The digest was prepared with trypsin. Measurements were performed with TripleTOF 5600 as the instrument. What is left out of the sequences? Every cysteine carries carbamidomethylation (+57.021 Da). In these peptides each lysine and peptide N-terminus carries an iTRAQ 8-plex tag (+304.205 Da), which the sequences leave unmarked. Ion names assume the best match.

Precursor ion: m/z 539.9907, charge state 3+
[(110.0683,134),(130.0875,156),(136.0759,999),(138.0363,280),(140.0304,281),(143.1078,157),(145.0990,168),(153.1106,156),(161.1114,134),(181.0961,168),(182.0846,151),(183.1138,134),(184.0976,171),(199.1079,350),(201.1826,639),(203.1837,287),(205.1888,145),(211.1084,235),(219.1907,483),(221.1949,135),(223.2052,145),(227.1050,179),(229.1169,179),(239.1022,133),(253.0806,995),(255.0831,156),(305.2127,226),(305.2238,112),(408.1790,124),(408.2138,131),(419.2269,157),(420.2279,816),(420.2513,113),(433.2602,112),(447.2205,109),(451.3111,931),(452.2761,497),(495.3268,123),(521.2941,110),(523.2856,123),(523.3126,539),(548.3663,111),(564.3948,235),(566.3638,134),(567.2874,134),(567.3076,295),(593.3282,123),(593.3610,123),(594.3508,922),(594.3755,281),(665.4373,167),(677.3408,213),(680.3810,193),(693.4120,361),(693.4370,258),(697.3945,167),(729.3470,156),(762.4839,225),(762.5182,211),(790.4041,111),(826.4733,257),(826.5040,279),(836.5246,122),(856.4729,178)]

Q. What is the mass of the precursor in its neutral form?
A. 1616.950 Da, found by subtracting 1.00728 from the m/z and multiplying the difference by 3.

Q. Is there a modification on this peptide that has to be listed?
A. No, none.

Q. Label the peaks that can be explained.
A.
ion	m/z
immonium Y	136.08
whole tag	305.21
y1+	451.31
b1+	452.28
a2+	495.33
b2+	523.31
y2+	564.39
a3+	566.36
b3+	594.35
y3+	665.44
b4+	693.41
y4+	762.48
b5+	856.47

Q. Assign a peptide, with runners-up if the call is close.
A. FAAVYPTLK
Certainty: secure
Other possibilities: none close

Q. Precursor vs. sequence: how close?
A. The error is -15.4 ppm relative to the theoretical m/z of 539.9990.

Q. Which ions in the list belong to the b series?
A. b1, b2, b3, b4 and b5.

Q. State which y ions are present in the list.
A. y1, y2, y3 and y4.

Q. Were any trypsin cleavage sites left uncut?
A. No missed sites.